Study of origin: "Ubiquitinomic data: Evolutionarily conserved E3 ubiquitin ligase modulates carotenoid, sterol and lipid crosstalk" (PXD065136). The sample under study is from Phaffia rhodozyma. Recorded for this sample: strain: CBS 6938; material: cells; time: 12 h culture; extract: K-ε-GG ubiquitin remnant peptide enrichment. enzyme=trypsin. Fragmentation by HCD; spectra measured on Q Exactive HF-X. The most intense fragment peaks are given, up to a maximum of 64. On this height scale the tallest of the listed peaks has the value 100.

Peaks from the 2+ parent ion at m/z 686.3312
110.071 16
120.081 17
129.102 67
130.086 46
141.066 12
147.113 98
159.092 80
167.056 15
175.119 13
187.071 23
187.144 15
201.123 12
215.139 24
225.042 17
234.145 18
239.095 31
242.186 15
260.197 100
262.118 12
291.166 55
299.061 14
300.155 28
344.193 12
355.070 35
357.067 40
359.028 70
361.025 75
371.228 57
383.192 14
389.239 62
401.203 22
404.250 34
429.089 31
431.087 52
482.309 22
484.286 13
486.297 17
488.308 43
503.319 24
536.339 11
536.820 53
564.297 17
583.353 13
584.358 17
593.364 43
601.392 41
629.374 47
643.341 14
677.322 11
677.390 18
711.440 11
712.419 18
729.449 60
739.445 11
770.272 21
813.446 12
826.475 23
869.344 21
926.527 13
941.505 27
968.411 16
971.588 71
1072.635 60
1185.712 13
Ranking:
1. (+42.01)-SDWDSHVVIGSK (high, 99%)
Calculated monoisotopic mass: 1370.6466 Da
Error: +0.9 ppm
Bond coverage: 10 of 11
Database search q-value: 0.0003
From protein: Mbf1-domain-containing protein (A0A0F7SQ58)
Location: 2-13
Protein's organism: Phaffia rhodozyma
Observed mass: 1370.648 Da
Order not fixed by the main ion series: S1-D2
Fragment ions: {"110.07": "imm. H", "129.10": "y1-H2O", "130.09": "y1-NH3", "147.11": "y1", "159.09": "imm. W", "234.15": "y2", "291.17": "y3", "404.25": "y4", "486.30": "y5-NH3", "503.32": "y5", "564.30": "y10^2", "677.32": "precursor-H2O^2", "739.45": "y7", "770.27": "b6", "826.48": "y8", "869.34": "b7", "941.51": "y9", "968.41": "b8"}